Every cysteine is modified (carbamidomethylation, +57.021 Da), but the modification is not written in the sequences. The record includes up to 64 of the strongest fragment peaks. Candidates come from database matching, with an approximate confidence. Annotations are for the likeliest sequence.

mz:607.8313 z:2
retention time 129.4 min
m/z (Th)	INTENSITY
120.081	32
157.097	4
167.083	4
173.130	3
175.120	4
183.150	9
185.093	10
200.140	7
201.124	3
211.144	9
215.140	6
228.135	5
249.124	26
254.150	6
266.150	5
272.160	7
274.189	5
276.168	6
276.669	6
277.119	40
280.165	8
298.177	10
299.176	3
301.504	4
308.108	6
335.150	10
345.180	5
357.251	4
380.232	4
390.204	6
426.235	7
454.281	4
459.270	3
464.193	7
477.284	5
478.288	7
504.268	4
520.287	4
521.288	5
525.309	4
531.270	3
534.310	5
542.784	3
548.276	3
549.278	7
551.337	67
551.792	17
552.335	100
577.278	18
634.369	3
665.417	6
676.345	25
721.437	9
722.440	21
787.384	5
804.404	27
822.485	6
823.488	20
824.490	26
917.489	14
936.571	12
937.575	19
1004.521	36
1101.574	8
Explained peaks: 175.120 -> y1 +R; 335.150 -> y2 +C; 464.193 -> y3 +E; 577.278 -> y4 +L; 676.345 -> y5 +V; 804.404 -> y6 +Q; 917.489 -> y7 +L; 1004.521 -> y8 +S; 1101.574 -> y9 +P; 211.144 -> b2 +LP; 298.177 -> b3 +S; 787.384 -> y6-17; 280.165 -> b3-18; 183.150 -> a2; 426.235 -> int(PSLQ)
Peptide matches:
- LPSLQVLECR | almost certain
Molecular formula: C52H91N15O16S; Monoisotopic mass: 1213.6489 Da; Mass error: -0.7 ppm; Intensity explained: 26%; Source protein: Tubulin-specific chaperone E (TBCE, A0A8V0Y246); Location: 332-341; Protein's organism: Gallus gallus; Observed mass: 1213.648 Da

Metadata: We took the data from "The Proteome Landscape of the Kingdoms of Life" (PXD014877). A survey of the proteomes of about 100 taxonomically diverse organisms from all kingdoms of life (bacteria, archaea, protists, fungi, plants, animals), measured with one standardized workflow using a microstructured chromatography column. Eukaryotic digests were split into 8 high-pH reversed-phase fractions, while prokaryotes were measured as single runs. The data are used to compare proteome composition across species and to train peptide property prediction. Sample details: organism: Gallus gallus; fraction: high-pH fraction 7. The proteins underwent trypsin digestion. These are HCD spectra acquired on Q Exactive.